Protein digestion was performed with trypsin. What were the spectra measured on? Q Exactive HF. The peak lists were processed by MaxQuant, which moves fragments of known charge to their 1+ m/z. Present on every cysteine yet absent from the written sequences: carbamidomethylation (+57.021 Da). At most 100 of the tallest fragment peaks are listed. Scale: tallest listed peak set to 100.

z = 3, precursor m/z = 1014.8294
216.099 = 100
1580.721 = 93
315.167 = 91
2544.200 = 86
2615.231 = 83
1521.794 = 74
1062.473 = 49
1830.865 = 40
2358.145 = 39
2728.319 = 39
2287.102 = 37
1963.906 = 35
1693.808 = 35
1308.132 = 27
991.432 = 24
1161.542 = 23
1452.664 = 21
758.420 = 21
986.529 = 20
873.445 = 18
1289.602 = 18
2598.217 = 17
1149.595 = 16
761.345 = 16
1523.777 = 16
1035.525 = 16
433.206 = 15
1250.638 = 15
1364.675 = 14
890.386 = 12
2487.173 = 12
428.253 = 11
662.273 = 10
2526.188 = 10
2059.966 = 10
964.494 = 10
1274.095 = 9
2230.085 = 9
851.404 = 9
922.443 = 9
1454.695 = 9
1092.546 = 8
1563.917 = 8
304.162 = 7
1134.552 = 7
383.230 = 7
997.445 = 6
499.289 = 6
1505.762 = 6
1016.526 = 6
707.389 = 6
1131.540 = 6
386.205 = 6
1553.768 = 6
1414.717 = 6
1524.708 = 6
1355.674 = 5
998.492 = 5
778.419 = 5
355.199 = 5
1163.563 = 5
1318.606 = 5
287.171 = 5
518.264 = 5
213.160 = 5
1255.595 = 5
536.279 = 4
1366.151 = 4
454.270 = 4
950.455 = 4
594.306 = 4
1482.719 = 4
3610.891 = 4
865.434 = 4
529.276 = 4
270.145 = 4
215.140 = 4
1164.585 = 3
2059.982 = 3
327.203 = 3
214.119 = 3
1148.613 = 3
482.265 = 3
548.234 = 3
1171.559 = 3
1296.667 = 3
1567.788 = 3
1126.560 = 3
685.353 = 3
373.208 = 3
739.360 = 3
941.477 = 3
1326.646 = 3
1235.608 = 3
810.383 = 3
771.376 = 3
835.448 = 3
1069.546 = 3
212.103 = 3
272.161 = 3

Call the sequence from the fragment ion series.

At charge 3+, a precursor m/z of 1014.8294 gives a neutral mass of 3041.466 Da.

y series, C-terminal residue first, counted from water plus a proton (19.018):
y2 304.162: +285.144 = possibly E + R, or V + W (order not shown)
y3 433.206: +129.044 = E
y4 548.234: +115.028 = D
y5 662.273: +114.039 = N
y6 761.345: +99.072 = V
y7 890.386: +129.041 = E
y8 991.432: +101.046 = T
y9 1062.473: +71.041 = A
y10 1161.542: +99.069 = V
y11 1289.602: +128.060 = Q
y12 1452.664: +163.062 = Y
y 1580.721: +128.057 = possibly Q, or A + G (order not shown)
y 1693.808: +113.087 = L/I
y 1830.865: +137.057 = H
y 2059.966: +229.101 = possibly Q + T (order not shown)
y 2230.085: +170.119 = possibly A + V, or G + L/I (order not shown)
y 2287.102: +57.017 = G
y 2358.145: +71.043 = A
y 2487.173: +129.028 = E
y 2544.200: +57.027 = G
y 2615.231: +71.031 = A
y 2728.319: +113.088 = L/I
What is left from the last y ion to MH+: 314.15 = possibly K + W, or Q + W (order not shown)

b series, reading in from the N-terminus, initial value a proton (1.007):
b2 216.099: +215.092 = possibly N + T, or Q + S (order not shown)
b3 315.167: +99.068 = V
b4 428.253: +113.086 = L/I
b5 499.289: +71.036 = A
b 685.353: +186.064 = possibly W, or A + D, or E + G (order not shown)

That gives (215.092 Da)VLAGEAG(170.119 Da)(229.101 Da)HL(128.057 Da)YQVATEVNDE(285.144 Da); these steps do not settle the rest. I and L are not distinguished.

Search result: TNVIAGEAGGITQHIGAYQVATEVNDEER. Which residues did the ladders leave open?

TN weighs 215.091, for the gap of 215.092.
GI weighs 170.106, for the gap of 170.119.
TQ weighs 229.106, for the gap of 229.101.
GA weighs 128.059, for the gap of 128.057.
ER weighs 285.144, for the gap of 285.144.
Calculated mass 3041.469 Da; observed 3041.466 Da.

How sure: secure
Marked peaks:
  213.160 internal VI
  214.119 internal NV
  215.140 internal IT
  216.099 b2
  272.161 internal GIT
  287.171 a3
  304.162 y2
  315.167 b3
  327.203 internal NVI
  428.253 b4
  433.206 y3
  482.265 b5-NH3
  499.289 b5
  548.234 y4
  662.273 y5
  685.353 b7
  739.360 b8-NH3
  761.345 y6
  890.386 y7
  941.477 b19^2
  991.432 y8
  1062.473 y9
  1161.542 y10
  1289.602 y11
  1308.132 y25^2
  1355.674 y26-H2O^2
  1364.675 y26^2
  1452.664 y12
  1580.721 y14
  1693.808 y15
  1830.865 y16
  2059.966 y18
  2230.085 y20
  2287.102 y21
  2358.145 y22
  2487.173 y23
  2526.188 y24-H2O
  2544.200 y24
  2598.217 y25-NH3
  2615.231 y25
  2728.319 y26